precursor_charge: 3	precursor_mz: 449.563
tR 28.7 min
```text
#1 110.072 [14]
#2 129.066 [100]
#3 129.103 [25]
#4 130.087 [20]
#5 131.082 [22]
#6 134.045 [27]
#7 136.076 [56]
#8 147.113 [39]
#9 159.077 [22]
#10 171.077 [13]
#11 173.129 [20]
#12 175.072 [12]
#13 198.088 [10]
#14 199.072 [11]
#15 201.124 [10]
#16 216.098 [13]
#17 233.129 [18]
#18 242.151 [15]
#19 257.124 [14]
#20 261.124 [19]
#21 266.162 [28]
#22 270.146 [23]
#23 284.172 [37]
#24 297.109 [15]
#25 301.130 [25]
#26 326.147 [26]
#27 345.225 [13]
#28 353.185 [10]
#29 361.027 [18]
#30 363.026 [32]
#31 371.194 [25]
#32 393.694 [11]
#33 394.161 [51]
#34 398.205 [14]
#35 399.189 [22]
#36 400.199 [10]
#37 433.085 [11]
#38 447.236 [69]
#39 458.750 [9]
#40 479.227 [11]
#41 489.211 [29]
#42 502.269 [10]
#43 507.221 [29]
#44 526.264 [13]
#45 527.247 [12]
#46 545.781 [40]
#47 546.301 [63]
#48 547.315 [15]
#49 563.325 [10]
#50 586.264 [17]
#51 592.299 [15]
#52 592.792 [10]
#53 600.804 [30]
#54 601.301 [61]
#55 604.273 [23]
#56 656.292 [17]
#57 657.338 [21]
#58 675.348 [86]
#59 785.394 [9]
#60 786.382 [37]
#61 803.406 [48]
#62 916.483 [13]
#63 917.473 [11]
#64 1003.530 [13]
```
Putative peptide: GAQSSLQEVYHK
Confidence in the match: 99%
Elemental formula: C58H91N17O20 | Bonds covered: 10 of 11 | From protein: Proteasome subunit alpha type-5 (PSMA5, P28066) | Taxon: Homo sapiens | Measured neutral mass: 1345.667 Da | Stretches of unproven order: G1-A2
Assigned peaks: immonium H 110.072, b2 129.066, y1-H2O 129.103, y1-NH3 130.087, immonium Y 136.076, y1 147.113, SL-CO internal 173.129, SS internal 175.072, QS-H2O internal 198.088, SL internal 201.124, QS internal 216.098, LQ internal 242.151, b3 257.124, y2-H2O 266.162, y2 284.172, YH internal 301.130, b4-H2O 326.147, LQE-H2O internal 353.185, LQE internal 371.194, y6-NH3++ 393.694, VYH internal 400.199, y3 447.236, y7++ 458.750, y8++ 502.269, b6-H2O 526.264, b6-NH3 527.247, y9++ 545.781, y4 546.301, y10-H2O++ 600.804, y10-NH3++ 601.301, y5-H2O 657.338, y5 675.348, y6-H2O 785.394, y6-NH3 786.382, y6 803.406, y7 916.483, y8 1003.530

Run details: organism=Homo sapiens. Frag. method: HCD.